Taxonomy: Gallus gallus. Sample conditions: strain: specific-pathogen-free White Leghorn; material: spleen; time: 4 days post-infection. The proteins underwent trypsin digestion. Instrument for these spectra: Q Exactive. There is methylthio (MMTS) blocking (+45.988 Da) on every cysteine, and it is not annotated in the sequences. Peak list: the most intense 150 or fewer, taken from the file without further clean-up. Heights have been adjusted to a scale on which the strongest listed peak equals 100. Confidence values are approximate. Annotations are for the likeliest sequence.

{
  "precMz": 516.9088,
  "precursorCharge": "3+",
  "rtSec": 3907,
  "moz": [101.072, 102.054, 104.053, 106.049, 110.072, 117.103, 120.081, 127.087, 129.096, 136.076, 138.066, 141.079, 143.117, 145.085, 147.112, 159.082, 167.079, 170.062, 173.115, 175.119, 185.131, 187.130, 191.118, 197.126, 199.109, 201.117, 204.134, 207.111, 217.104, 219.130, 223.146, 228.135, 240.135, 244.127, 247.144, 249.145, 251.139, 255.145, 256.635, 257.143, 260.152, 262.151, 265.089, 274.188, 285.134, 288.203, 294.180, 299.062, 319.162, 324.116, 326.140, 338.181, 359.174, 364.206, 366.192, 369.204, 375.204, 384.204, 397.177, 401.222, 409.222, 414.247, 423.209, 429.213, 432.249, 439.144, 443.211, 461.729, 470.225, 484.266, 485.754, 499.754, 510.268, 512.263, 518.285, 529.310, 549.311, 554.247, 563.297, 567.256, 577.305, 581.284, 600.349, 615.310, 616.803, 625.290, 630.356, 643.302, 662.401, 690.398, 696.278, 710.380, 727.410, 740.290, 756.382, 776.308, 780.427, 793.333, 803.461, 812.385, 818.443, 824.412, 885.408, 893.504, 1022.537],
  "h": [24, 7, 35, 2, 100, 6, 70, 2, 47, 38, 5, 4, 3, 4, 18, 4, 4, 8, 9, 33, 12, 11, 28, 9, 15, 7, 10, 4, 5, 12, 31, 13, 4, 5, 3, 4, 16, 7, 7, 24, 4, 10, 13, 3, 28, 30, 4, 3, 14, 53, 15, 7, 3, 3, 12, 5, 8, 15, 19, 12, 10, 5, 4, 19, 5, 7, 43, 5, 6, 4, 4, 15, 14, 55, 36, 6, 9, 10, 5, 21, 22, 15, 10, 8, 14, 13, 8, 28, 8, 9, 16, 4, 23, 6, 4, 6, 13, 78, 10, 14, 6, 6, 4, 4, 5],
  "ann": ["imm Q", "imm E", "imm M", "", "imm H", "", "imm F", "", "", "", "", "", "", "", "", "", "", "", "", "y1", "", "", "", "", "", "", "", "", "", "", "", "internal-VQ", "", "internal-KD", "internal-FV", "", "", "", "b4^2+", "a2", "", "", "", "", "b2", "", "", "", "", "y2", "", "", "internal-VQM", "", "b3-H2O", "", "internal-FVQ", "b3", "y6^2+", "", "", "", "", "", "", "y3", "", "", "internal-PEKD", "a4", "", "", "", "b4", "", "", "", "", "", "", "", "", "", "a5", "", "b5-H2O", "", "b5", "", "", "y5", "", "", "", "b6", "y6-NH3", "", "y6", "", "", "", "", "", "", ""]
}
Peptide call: HFVQMLPEKDCR
Conf.: almost certain
PTMs: only the fixed ones; Chemical formula: C66H105N19O18S3; Calculated monoisotopic mass: 1547.7047 Da; Precursor mass error: -0.1 ppm; Bonds covered: 9 of 11; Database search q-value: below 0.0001; Source protein: Destrin, actin depolymerizing factor (DSTN, A0A8V0Z8Y2); Neutral mass: 1547.705 Da